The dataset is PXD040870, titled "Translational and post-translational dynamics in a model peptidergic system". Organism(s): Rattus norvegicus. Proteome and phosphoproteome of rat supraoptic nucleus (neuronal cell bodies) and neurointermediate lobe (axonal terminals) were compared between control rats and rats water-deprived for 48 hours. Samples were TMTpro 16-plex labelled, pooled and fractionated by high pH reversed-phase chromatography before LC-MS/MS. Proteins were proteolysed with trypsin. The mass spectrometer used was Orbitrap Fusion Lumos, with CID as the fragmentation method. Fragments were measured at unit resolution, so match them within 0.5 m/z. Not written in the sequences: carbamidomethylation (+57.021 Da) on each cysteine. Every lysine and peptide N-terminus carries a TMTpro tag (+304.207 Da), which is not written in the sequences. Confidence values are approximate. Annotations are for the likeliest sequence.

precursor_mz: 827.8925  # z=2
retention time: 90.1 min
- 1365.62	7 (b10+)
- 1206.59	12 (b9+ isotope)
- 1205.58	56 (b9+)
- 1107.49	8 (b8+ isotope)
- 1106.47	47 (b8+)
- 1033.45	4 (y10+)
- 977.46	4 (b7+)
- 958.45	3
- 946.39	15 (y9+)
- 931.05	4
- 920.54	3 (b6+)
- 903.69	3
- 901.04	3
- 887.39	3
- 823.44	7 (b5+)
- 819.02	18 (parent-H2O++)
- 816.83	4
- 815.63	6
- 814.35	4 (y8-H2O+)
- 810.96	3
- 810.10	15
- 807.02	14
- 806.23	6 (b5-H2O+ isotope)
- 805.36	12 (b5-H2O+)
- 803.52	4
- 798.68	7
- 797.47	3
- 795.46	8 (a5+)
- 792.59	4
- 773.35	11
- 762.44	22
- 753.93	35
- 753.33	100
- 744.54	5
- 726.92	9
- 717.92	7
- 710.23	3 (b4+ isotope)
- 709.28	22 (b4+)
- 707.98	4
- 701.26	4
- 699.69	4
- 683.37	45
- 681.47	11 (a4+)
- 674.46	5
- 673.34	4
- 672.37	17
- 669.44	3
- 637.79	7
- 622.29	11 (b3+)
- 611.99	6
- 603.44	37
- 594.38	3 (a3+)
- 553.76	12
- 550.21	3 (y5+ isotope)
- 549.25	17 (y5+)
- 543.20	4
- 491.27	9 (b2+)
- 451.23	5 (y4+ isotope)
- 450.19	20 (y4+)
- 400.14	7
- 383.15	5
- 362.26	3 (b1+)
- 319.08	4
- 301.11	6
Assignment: GEMSNPGEVCSAL, secure, 99%
Elemental formula: C61[13C]7H112N16[15N]2O25S2 | Calculated mass: 1653.7663 Da | Intensity explained: 42% | Backbone bonds with an ion: 10 of 12 | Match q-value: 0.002 | Organism: Rattus norvegicus